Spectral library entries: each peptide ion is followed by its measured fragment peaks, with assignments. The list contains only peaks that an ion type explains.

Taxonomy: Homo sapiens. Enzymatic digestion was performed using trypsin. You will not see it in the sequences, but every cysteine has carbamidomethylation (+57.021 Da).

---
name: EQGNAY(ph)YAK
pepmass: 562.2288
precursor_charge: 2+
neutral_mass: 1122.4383
mz_array: [240.10, 241.08, 297.12, 315.08, 381.22, 478.14, 482.20, 486.14, 549.18, 592.18, 624.24, 695.28, 726.21, 792.29, 809.32, 849.32, 866.34, 994.40]
intensity_array: [22, 23, 23, 24, 255, 100, 88, 29, 38, 30, 464, 398, 26, 93, 189, 196, 999, 97]
annotation: ["b2-H2O+", "b2-NH3+", "b3-H2O+", "internal AY(ph)", "y3+", "internal AY(ph)Y", "b5-H2O+", "internal GNAY(ph)", "internal AY(ph)YA", "internal NAY(ph)Y", "y4+", "y5+", "b6-NH3+", "y6-NH3+", "y6+", "y7-NH3+", "y7+", "y8+"]
Assignment confidence: 0.98

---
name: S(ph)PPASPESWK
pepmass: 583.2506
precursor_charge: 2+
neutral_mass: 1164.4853
mz_array: [420.22, 499.75, 549.27, 574.24, 646.32, 648.29, 733.35, 804.39, 901.44]
intensity_array: [172, 213, 97, 206, 392, 91, 150, 534, 999]
annotation: ["y3+", "y9++", "y4+", "prec-H2O++", "y5+", "b7-H3PO4+", "y6+", "y7+", "y8+"]
Assignment confidence: 0.99

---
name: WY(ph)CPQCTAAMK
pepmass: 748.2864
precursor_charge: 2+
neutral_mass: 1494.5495
mz_array: [278.16, 349.18, 390.14, 402.12, 430.12, 533.73, 562.15, 590.15, 629.27, 681.31, 699.29, 906.42, 1066.44, 1309.47, 1495.55]
intensity_array: [18, 22, 18, 38, 145, 28, 37, 77, 24, 23, 19, 365, 129, 18, 999]
annotation: ["y2+", "y3+", "internal QCT", "a2+", "b2+", "y9++", "a3+", "b3+", "internal PQCTAA", "y6+", "prec-H3PO4++", "y8+", "y9+", "y10+", "prec+"]
Assignment confidence: 0.99

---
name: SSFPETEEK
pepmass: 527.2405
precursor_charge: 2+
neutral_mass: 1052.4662
mz_array: [405.19, 419.18, 474.71, 518.73, 649.27, 778.32, 966.44]
intensity_array: [22, 54, 70, 999, 40, 29, 626]
annotation: ["y3+", "b4+", "y8-H2O++", "prec-NH3++", "b6+", "b7+", "y8+"]
Assignment confidence: 0.95